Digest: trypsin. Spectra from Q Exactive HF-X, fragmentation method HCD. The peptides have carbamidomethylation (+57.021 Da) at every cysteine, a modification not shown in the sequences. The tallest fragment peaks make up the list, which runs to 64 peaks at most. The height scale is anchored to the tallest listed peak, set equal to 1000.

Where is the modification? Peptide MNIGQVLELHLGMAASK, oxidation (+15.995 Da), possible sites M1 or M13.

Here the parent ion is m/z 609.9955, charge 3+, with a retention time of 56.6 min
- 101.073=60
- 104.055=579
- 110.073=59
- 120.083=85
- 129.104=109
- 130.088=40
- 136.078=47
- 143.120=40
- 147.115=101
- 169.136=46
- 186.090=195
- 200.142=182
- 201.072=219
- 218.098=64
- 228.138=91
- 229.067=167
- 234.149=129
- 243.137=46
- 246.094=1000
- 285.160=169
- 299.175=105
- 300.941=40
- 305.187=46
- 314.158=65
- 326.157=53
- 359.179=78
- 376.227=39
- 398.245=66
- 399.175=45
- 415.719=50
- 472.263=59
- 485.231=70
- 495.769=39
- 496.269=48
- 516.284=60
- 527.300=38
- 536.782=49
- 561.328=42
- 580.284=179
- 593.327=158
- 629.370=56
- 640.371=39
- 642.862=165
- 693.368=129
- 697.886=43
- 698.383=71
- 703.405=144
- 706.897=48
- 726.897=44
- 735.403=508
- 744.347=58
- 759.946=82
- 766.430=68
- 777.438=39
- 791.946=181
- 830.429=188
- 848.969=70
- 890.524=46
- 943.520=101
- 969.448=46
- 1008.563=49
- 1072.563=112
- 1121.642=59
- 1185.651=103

Checked against b2 at 246.094, y14++ at 735.403 and y8 at 830.429: M13 fits, no fit for M1. Assigned site M13: MNIGQVLELHLGM(ox)AASK.

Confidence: confident
Ions assigned: y1 at 147.12 | y2 at 234.15 | y3 at 305.19 | y4 at 376.23 | y6 at 580.28 | y7 at 693.37 | y8 at 830.43 | y8++ at 415.72 | y9 at 943.52 | y9++ at 472.26 | y10 at 1072.56 | y10++ at 536.78 | y11 at 1185.65 | y11++ at 593.33 | y12++ at 642.86 | y13++ at 706.90 | y14++ at 735.40 | y15++ at 791.95 | y16++ at 848.97 | b2 at 246.09 | b3 at 359.18 | y1-H2O at 129.10 | y1-NH3 at 130.09 | y6-CH4SO at 516.28 | y7-CH4SO at 629.37 | y8-CH4SO at 766.43 | y10-CH4SO at 1008.56 | y11-CH4SO at 1121.64 | y11-CH4SO++ at 561.33 | y13-H2O++ at 697.89 | y13-NH3++ at 698.38 | y14-CH4SO++ at 703.41 | y14-NH3++ at 726.90 | y15-CH4SO++ at 759.95 | b2-NH3 at 229.07 | b4-NH3 at 399.18 | a2 at 218.10 | int(GQ) at 186.09 | int(NI-CO) at 200.14 | int(NI) at 228.14 | int(LE) at 243.14 | int(NIG) at 285.16 | int(IGQ) at 299.18 | int(IGQV) at 398.25 | immonium Q at 101.07 | immonium M at 104.06 | immonium H at 110.07